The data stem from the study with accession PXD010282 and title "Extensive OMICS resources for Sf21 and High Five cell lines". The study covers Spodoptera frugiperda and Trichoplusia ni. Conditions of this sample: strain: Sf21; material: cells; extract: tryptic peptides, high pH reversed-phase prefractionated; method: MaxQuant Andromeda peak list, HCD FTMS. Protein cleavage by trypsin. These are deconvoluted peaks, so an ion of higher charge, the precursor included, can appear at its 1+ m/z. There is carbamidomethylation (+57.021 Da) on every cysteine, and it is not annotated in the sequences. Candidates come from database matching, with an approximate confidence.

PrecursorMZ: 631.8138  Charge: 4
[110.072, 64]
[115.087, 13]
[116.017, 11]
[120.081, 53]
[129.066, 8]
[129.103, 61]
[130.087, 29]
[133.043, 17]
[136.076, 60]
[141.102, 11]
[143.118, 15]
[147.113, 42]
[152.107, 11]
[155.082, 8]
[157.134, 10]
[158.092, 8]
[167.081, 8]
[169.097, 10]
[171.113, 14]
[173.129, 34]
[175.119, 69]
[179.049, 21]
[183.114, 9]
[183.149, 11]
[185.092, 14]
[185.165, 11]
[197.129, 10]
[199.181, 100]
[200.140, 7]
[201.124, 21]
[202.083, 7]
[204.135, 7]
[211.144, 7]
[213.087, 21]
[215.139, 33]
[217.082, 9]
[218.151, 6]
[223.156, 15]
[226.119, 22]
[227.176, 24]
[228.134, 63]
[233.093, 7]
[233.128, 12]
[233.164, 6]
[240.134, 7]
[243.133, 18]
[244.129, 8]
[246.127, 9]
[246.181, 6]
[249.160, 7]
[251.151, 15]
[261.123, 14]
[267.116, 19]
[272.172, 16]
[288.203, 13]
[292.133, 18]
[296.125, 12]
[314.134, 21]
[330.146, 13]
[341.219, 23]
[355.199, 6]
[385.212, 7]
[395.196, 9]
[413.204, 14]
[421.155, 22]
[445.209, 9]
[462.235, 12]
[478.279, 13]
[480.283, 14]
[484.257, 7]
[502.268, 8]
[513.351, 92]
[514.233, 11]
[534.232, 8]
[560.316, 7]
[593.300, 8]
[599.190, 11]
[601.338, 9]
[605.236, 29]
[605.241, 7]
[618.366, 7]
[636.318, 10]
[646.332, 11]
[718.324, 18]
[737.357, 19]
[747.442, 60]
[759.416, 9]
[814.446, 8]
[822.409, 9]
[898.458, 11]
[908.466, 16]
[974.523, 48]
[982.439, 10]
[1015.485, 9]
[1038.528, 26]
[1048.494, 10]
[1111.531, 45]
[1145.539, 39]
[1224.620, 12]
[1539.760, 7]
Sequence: PSPYCIVAPDTVIHCEGDPIKR [fairly high, 90%]
Modifications: only the fixed ones
Chemical formula: C110H174N30O34S2
Monoisotopic mass: 2523.2250 Da
Precursor mass error: +0.4 ppm
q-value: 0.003
Source protein: vesicle-fusing ATPase (LOC118265900, A0A2H1V392)
Location: 169-190
Protein's organism: Spodoptera frugiperda
Observed mass: 2523.226 Da
Peptide ends: one end was not made by the enzyme
Order not shown by the fragments: P1-S2, P3-Y4, V7-P9, D10-V12, H14-C15, E16-D18, P19-K21
Annotated peaks:
175.12	y1
513.35	y4
814.45	y7
1111.53	y9
1224.62	y10
1539.76	y13
185.09	b2
445.21	b4
605.24	b5
718.32	b6
158.09	y1-NH3
200.14	y3-NH3²⁺
167.08	b2-H2O
296.13	int. PDT-H2O
314.13	int. PDT
413.20	int. PDTV
421.16	int. PYC
110.07	H immonium
133.04	C(cam) immonium
136.08	Y immonium